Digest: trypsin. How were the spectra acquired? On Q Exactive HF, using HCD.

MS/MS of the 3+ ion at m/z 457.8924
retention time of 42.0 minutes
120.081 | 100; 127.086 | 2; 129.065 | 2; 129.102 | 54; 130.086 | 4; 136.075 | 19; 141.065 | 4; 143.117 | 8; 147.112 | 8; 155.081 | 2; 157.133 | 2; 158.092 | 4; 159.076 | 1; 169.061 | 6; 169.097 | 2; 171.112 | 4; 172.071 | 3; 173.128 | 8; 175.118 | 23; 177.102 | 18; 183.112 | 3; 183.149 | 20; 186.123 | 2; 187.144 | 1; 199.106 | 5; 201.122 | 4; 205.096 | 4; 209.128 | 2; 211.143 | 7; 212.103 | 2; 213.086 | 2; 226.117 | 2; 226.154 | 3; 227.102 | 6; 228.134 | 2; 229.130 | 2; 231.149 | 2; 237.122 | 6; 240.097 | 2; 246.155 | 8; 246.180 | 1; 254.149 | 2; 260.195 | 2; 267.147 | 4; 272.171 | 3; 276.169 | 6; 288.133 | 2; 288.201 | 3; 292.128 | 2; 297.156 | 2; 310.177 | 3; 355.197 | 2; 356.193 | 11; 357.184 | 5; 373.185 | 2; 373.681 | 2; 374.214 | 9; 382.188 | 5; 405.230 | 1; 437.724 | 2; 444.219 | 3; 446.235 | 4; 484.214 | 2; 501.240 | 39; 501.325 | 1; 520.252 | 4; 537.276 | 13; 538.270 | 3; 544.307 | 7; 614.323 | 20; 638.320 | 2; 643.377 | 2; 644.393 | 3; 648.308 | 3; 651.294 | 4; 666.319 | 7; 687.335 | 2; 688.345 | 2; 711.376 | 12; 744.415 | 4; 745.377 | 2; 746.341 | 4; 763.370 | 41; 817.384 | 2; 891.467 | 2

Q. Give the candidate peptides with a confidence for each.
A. EGFFKPEYQAR [almost certain]

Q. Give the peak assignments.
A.
175.118  y1 +R
246.155  y2 +A
374.214  y3 +Q
537.276  y4 +Y
666.319  y5 +E
763.370  y6 +P
382.188  y6^2+
891.467  y7 +K
446.235  y7^2+
158.092  y1-17
229.130  y2-17
357.184  y3-17
520.252  y4-17
648.308  y5-18
746.341  y6-17
373.185  y6-18^2+
373.681  y6-17^2+
437.724  y7-17^2+
169.061  b2-18
688.345  b6-18
817.384  b7-18
159.076  a2
199.106  internal-PE-28
226.154  internal-KP
227.102  internal-PE
276.169  internal-FK
292.128  internal-YQ
355.197  internal-KPE
120.081  F immonium
136.075  Y immonium
Likely co-fragmented peptide: GFPLGGPDR/2 at m/z 458.24, with b2 205.096, y4 444.219, y5 501.240, y6 614.323, y7 711.376